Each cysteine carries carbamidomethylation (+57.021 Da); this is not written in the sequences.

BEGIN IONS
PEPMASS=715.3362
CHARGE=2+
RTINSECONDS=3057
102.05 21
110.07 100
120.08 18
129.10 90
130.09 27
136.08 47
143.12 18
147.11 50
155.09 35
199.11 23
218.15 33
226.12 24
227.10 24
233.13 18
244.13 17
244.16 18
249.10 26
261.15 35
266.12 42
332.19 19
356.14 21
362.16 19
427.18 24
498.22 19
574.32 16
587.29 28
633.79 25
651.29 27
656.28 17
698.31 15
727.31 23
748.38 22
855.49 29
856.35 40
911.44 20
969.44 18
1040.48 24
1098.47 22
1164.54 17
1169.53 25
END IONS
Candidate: HQNFEAELEANK, 99%
Mods: none; Molecular formula: C61H92N18O22; Calculated monoisotopic mass: 1428.6634 Da; Precursor error: -3.9 ppm; Backbone bonds with an ion: 8 of 11; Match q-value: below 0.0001; Source protein: SPTA (MEDL_68691, A0A8S3VPY6); Taxon: Mytilus edulis; Precursor neutral mass: 1428.658 Da; Order not shown by the fragments: H1-Q2, N3-E5
Interpreted peaks: E immonium = 102.05 | H immonium = 110.07 | F immonium = 120.08 | y1-H2O+ = 129.10 | y1-NH3+ = 130.09 | y1+ = 147.11 | y2-NH3+ = 244.13 | b2-NH3+ = 249.10 | y2+ = 261.15 | b2+ = 266.12 | y3+ = 332.19 | b3-H2O+ = 362.16 | y5+ = 574.32 | b5+ = 656.28 | b6+ = 727.31 | b7+ = 856.35 | b8+ = 969.44 | b9+ = 1098.47 | y10+ = 1164.54 | b10+ = 1169.53

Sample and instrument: The sample derives from Mytilus edulis. Experimental condition: material: digestive gland mitochondria; extract: phosphoprotein enrichment; treatment: hypoxia-reoxygenation (10 min anoxia, 15 min reoxygenation). Protein digestion was performed with trypsin. The data come from Q Exactive.